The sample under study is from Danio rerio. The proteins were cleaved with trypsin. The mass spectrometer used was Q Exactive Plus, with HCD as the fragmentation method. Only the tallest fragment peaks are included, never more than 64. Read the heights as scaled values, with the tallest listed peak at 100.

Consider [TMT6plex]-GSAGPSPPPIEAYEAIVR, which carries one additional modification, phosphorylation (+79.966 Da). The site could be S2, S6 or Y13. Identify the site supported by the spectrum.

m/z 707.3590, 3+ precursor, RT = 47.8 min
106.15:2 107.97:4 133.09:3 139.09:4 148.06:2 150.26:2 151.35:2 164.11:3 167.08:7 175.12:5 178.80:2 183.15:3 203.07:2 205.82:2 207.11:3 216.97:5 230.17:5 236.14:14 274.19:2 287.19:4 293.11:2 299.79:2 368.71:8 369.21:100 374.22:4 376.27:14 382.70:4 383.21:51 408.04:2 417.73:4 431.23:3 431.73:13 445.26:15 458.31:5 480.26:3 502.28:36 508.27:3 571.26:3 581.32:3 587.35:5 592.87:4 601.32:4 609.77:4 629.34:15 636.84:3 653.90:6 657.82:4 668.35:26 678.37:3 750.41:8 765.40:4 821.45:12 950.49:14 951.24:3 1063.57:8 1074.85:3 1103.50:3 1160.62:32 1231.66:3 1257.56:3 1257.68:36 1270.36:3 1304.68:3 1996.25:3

The peptide is [TMT6plex]-GSAGPS[Phospho]PPPIEAYEAIVR, with the modification on S6. With the modification on S6 there is a fit to b2 at 374.22, b3 at 445.26 and b4 at 502.28; with it on S2 there is not. A fit to y11^2+ at 629.34, y10 at 1160.62 and y11 at 1257.68 is obtained with S6 and not with Y13.

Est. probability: 0.99
Interpreted peaks: y1 175.12, intact tag 230.17, y2 274.19, b1 287.19, int. YE 293.11, b2 374.22, b3 445.26, y4 458.31, b4 502.28, int. PPIEA 508.27, b5-H2O 581.32, y5 587.35, y11^2+ 629.34, b6-H3PO4 668.35, y6 750.41, b7-H3PO4 765.40, y7 821.45, y8 950.49, y9 1063.57, y10 1160.62, y11 1257.68